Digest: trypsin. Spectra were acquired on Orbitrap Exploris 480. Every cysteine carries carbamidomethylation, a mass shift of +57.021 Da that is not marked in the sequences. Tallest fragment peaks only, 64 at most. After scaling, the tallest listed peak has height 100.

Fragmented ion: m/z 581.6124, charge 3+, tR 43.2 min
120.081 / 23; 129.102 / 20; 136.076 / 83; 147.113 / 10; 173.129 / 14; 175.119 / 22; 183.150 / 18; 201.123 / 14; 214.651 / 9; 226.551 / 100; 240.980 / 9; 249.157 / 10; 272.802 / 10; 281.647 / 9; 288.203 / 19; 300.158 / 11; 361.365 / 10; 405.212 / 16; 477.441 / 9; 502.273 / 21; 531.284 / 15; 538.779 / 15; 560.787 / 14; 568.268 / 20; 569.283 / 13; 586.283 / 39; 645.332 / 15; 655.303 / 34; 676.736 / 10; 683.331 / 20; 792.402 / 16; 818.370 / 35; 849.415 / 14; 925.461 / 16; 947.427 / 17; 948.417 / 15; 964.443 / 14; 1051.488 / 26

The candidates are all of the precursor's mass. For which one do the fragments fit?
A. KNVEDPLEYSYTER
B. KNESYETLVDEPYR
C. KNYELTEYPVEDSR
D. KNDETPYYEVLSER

Choice A, KNVEDPLEYSYTER. b and y ion matches: 9 for A, 1 for B, 1 for C and 1 for D.

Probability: 0.99
Fragment assignments: 136.076 imm(Y) | 175.119 y1 | 405.212 y3 | 568.268 y4 | 586.283 b5 | 655.303 y5 | 683.331 b6 | 818.370 y6 | 925.461 b8 | 947.427 y7